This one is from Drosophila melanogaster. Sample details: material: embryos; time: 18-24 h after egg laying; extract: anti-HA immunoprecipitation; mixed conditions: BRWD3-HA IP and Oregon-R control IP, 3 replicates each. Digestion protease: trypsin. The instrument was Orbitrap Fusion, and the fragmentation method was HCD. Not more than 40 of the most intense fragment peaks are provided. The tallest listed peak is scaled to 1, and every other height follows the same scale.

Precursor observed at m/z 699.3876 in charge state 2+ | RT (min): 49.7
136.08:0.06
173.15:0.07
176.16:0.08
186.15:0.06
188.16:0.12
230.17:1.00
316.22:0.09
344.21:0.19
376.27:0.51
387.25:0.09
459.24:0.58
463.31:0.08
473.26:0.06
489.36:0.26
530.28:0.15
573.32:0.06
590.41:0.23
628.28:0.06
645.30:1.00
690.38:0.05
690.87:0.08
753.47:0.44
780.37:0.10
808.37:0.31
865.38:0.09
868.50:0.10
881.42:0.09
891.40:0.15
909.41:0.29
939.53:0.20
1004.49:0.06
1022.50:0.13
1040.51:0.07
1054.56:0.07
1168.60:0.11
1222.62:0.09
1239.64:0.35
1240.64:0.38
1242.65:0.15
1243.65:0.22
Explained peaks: {"y1 +K[TMT6plex]": 376.27, "y2 +L": 489.36, "y3 +T": 590.41, "y4 +Y": 753.47, "y5 +D": 868.50, "y6 +A": 939.53, "y7 +D": 1054.56, "b1 +[TMT6plex]-N": 344.21, "b2 +D": 459.24, "b3 +A": 530.28, "b4 +D": 645.30, "b5 +Y": 808.37, "b6 +T": 909.41, "b7 +L": 1022.50, "b4-NH3": 628.28, "b6-H2O": 891.40, "b7-H2O": 1004.49, "a1": 316.22, "a5": 780.37, "a6": 881.42, "p-H2O^2": 690.38, "p-NH3^2": 690.87, "imm. Y": 136.08, "intact tag": 230.17}
Rank 1: [TMT6plex]-NDADYTLK[TMT6plex] [99%]
Chemical formula: C56[13C]8H102N12[15N]2O20
Calculated mass: 1396.7604 Da
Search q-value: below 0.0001
Order not shown by the fragments: none